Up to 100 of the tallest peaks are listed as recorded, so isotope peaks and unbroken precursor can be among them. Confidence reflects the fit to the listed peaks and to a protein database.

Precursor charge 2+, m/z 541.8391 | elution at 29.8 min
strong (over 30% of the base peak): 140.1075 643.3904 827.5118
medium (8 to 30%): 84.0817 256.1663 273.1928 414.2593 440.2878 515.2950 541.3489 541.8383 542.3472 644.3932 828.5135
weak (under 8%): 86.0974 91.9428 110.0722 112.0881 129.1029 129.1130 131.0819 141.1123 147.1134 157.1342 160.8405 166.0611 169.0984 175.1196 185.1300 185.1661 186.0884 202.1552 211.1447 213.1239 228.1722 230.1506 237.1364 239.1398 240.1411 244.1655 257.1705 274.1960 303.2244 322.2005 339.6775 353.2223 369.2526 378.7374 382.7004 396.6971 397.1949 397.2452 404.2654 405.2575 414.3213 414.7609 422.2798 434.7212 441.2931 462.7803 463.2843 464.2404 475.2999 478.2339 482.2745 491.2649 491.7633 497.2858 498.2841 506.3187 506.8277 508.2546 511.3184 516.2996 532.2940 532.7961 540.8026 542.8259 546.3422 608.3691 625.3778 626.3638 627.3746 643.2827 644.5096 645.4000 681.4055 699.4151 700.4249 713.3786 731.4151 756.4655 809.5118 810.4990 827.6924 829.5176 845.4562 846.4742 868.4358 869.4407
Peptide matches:
1) AK(+56.03)K(+56.03)PAATRK	90%
Modified residues: propionylation on K2 and propionylation on K3
Monoisotopic mass: 1081.6608 Da
Intensity explained: 59%
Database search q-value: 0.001
From protein: Histone H1.1 (H1-1, Q02539)
Labelled peaks:
147.11 y1
404.27 y3
475.30 y4
546.34 y5
643.39 y6
322.20 y6²⁺
827.51 y7
414.26 y7²⁺
506.32 y8²⁺
256.17 b2
440.29 b3
129.10 y1-H2O
625.38 y6-H2O
626.36 y6-NH3
405.26 y7-H2O²⁺
239.14 b2-NH3
422.28 b3-H2O
228.17 a2
541.84 p²⁺
169.10 int(PA)
353.22 int(K(+56.03)PA)
369.25 int(K(+56.03)K(+56.03))
497.29 int(PAATR)
84.08 immonium K-NH3
112.09 immonium R-NH3
129.11 immonium R
240.14 b2-NH3 M+1
257.17 b2 M+1
414.76 y7²⁺ M+1
441.29 b3 M+1
644.39 y6 M+1
645.40 y6 M+2
828.51 y7 M+1
829.52 y7 M+2

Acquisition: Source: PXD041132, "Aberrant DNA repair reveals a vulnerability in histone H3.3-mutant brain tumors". The sample was taken from Homo sapiens. Conditions of this sample: strain: U2OS; material: cells (histone gel bands from total extract). Protein digestion was performed with trypsin. MS2 spectra: HCD, acquired on Q Exactive HF.